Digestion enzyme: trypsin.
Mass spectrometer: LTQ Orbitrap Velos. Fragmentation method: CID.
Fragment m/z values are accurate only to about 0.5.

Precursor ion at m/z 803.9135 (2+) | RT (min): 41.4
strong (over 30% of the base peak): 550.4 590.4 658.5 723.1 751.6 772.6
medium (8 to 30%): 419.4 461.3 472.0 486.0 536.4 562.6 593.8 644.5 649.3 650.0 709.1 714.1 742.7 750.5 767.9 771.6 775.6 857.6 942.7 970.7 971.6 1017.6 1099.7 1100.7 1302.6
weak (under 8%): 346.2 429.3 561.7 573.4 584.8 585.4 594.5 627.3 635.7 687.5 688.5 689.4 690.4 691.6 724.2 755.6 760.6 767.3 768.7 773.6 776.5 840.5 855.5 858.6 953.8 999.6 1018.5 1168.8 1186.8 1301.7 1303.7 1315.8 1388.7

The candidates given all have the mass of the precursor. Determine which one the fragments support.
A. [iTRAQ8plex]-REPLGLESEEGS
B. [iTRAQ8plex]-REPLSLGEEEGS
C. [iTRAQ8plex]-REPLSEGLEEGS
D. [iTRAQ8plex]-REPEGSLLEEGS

Answer A: [iTRAQ8plex]-REPLGLESEEGS. Looking at matched b and y ions, we get 16 for A, 11 for B, 10 for C and 10 for D.

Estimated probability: 99%
Fragment matches: 750.5 y7; 1017.6 y10 +PLG; 461.3 b1 +[iTRAQ8plex]-R; 590.4 b2 +E; 687.5 b3 +P; 857.6 b5 +LG; 970.7 b6 +L; 486.0 b6++; 1099.7 b7 +E; 550.4 b7++; 1186.8 b8 +S; 1315.8 b9 +E; 658.5 b9++; 723.1 b10++ +E; 751.6 b11++ +G; 999.6 y10-H2O; 573.4 b2-NH3; 840.5 b5-NH3; 953.8 b6-NH3; 1168.8 b8-H2O; 562.6 a2; 772.6 a4; 942.7 a6; 858.6 b5 isotope; 971.6 b6 isotope; 1018.5 y10 isotope; 1100.7 b7 isotope